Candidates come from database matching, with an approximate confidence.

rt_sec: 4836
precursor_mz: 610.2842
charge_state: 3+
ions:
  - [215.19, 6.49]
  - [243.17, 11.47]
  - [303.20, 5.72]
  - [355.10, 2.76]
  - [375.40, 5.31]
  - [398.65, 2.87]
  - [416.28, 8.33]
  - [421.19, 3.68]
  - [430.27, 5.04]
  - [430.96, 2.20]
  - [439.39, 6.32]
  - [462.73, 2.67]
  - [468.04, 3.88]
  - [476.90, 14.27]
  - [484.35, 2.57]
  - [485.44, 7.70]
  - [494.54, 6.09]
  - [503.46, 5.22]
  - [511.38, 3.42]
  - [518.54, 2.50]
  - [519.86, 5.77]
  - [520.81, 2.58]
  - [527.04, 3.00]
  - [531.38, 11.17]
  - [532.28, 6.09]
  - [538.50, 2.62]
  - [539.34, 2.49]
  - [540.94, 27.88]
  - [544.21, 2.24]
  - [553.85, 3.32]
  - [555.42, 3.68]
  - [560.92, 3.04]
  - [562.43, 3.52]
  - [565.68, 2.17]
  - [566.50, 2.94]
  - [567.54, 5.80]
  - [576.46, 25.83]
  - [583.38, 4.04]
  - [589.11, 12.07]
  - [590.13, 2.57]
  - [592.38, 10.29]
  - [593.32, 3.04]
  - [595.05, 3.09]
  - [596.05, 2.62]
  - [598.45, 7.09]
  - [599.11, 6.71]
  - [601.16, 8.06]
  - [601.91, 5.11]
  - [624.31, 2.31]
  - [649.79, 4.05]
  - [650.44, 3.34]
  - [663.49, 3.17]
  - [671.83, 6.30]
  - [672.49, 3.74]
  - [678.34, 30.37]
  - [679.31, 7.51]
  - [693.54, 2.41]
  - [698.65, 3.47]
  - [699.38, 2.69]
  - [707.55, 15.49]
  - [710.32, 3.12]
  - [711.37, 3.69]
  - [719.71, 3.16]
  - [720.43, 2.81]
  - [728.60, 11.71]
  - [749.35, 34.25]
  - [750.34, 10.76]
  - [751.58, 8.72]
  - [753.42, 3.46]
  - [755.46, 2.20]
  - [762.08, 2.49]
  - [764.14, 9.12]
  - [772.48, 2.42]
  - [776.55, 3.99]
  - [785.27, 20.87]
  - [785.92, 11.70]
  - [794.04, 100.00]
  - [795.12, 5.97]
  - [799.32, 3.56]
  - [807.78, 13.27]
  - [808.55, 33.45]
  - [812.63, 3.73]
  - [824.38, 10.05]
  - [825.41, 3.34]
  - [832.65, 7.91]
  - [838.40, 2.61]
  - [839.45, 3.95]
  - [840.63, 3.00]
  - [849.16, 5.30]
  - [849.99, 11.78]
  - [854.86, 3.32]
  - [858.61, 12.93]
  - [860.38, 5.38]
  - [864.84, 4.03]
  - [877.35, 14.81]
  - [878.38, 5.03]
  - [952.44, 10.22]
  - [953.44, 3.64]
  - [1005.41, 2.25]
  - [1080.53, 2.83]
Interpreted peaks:
mz,ion
303.20,y2
416.28,y3
531.38,y4
678.34,y5
749.35,y6
877.35,y7
1005.41,y8
671.83,y11^2
728.60,y12^2
794.04,y13^2
858.61,y14^2
243.17,b2
624.31,b5
753.42,b6
824.38,b7
952.44,b8
476.90,b8^2
1080.53,b9
540.94,b9^2
576.46,b10^2
707.55,b12^2
764.14,b13^2
215.19,a2
679.31,y5 iso1
750.34,y6 iso1
825.41,b7 iso1
878.38,y7 iso1
953.44,b8 iso1
Candidate peptides:
1) LEMIHEAQQAM[+15.9949]DIHF (99%)
PTMs: oxidation on M11
Cleavages seen: 13 of 14
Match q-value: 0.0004

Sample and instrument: Sample organism: Homo sapiens. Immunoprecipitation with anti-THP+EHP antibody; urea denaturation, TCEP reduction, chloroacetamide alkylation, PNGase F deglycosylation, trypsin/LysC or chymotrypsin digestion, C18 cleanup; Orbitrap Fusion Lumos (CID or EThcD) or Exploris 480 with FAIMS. The sample: method: Orbitrap Fusion Lumos, chymotrypsin digest, CID. Proteins were proteolysed with chymotrypsin. The technique used to fragment the peptides was CID. Low-resolution MS/MS; allow 0.5 m/z on fragment masses.